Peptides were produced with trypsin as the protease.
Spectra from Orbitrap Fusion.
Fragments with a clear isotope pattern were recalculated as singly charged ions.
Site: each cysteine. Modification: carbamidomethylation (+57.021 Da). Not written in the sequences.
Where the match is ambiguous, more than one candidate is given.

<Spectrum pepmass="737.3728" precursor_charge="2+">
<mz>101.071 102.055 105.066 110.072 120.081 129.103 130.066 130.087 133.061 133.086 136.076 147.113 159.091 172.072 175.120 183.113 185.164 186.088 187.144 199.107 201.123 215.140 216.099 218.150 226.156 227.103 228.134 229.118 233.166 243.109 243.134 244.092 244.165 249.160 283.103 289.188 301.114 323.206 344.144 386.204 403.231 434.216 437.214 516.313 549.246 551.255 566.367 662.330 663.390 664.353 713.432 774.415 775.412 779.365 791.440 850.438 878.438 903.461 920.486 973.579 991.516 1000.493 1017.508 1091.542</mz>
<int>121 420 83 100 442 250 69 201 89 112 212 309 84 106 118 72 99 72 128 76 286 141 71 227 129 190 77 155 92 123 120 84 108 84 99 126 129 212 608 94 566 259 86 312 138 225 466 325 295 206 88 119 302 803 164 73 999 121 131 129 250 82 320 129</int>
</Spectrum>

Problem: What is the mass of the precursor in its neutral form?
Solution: Taking the proton mass 1.00728 off the m/z and then multiplying by 2 gives 1472.731 Da.

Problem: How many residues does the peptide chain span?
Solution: Peptide length = 12 residues.

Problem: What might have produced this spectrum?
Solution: LDDINQILDQMR [firm, 99%]

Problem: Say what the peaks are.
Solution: y1 at 175.12; y3 at 434.22; y4 at 549.25; y5 at 662.33; y6 at 775.41; y7 at 903.46; y8 at 1017.51; b2 at 229.12; b3 at 344.14; y8-NH3 at 1000.49; a2 at 201.12; imm(Q) at 101.07

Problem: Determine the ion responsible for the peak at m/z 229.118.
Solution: What appears at m/z 229.118 is b2, namely the first 2 residues (LD), charge 1+.

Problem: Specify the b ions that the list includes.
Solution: b2 and b3.

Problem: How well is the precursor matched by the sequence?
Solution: The calculated value is m/z 737.3719, and the resulting error is +1.2 ppm.